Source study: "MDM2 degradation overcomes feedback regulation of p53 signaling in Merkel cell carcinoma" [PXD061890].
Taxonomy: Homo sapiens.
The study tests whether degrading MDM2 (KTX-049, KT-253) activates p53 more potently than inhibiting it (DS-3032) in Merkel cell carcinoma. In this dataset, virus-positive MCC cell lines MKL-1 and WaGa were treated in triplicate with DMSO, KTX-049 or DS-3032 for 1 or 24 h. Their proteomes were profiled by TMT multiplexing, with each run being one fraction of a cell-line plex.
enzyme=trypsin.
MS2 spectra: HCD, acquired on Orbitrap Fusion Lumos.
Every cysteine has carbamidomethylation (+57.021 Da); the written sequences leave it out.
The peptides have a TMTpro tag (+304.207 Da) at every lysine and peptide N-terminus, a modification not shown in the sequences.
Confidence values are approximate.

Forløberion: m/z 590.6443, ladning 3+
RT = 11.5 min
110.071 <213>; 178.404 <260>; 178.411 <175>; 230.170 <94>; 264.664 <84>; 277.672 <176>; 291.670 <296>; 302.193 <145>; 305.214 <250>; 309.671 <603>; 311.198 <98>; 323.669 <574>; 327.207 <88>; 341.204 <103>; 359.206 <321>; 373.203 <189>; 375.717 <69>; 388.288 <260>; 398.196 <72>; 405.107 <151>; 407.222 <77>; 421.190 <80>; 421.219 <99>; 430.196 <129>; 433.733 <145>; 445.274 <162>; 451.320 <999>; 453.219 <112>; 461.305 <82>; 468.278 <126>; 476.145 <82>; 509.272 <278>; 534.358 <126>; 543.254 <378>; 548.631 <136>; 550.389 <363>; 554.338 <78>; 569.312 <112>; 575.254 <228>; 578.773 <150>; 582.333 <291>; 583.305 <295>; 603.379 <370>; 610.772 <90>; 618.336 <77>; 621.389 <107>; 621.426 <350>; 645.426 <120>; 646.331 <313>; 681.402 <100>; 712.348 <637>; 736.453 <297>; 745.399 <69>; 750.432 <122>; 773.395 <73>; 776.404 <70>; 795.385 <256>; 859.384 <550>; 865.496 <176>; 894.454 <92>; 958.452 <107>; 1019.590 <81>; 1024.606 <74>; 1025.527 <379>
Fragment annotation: y1+ +K = 451.320 | y2+ +V = 550.389 | y3+ +A = 621.426 | y4+ +D = 736.453 | y5+ +E = 865.496 | y6+ +C = 1025.527 | b2+ +GM[Oxidation] = 509.272 | b3+ +H = 646.331 | b3++ = 323.669 | b4+ +V = 745.399 | b4++ = 373.203 | b5++ +C = 453.219 | b7++ +ED = 575.254 | b8++ +A = 610.772 | b2-CH4SO+ = 445.274 | b3-CH4SO+ = 582.333 | b4-CH4SO+ = 681.402 | a3+ = 618.336 | p-CH4SO+++ = 569.312 | internal CED = 405.107 | internal CEDA = 476.145 | immonium H = 110.071 | cleaved tag = 305.214
Putative peptide: GM[Oxidation]HVCEDAVK
Match probability: 0.99
Modifications: oxidation on M2 | Formula: C62[13C]14H126N16[15N]4O23S2 | Monoisotopic mass: 1768.9097 Da | Backbone bonds with an ion: 8 of 9 | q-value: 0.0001 | From protein: Numb-like protein (NUMBL, Q9Y6R0) | Location: 95-104 | Species: Homo sapiens | Precursor neutral mass: 1768.911 Da | Residues the ladder does not order: G1-M2